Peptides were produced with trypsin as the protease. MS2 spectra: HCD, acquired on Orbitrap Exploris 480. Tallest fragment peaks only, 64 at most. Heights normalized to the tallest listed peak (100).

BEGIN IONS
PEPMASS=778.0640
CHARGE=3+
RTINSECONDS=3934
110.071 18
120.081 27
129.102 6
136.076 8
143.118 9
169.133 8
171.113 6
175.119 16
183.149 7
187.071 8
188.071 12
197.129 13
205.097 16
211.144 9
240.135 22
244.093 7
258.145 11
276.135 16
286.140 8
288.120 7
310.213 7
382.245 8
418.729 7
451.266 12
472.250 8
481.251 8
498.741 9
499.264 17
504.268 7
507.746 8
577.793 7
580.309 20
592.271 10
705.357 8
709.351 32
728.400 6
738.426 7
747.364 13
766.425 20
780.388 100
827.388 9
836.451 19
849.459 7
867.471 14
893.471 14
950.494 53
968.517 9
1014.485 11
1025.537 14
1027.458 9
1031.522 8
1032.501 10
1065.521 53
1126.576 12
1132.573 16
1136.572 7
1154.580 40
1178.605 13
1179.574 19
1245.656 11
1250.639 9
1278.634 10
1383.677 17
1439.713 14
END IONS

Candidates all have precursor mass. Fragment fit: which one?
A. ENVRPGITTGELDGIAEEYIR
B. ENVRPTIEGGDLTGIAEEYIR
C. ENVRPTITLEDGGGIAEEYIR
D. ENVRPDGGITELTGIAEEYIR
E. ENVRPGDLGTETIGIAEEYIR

Choose A, ENVRPGITTGELDGIAEEYIR. Per candidate, the matched b and y ions number 18 for A, 10 for B, 12 for C, 10 for D and 10 for E.

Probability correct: 99%
Identified fragments: 136.076 [imm. Y], 143.118 [GI-28 internal], 171.113 [GI internal], 175.119 [y1], 187.071 [GE internal], 244.093 [b2], 286.140 [LDG internal], 288.120 [TGE internal], 451.266 [y3], 481.251 [b4-18], 499.264 [b4], 504.268 [b10-18^2], 577.793 [b11^2], 580.309 [y4], 709.351 [y5], 738.426 [a7], 766.425 [b7], 780.388 [y6], 849.459 [b8-18], 867.471 [b8], 893.471 [y7], 950.494 [y8], 968.517 [b9], 1014.485 [b19-17^2], 1025.537 [b10], 1065.521 [y9], 1136.572 [b11-18], 1154.580 [b11], 1178.605 [y10], 1250.639 [b12-17], 1439.713 [b14]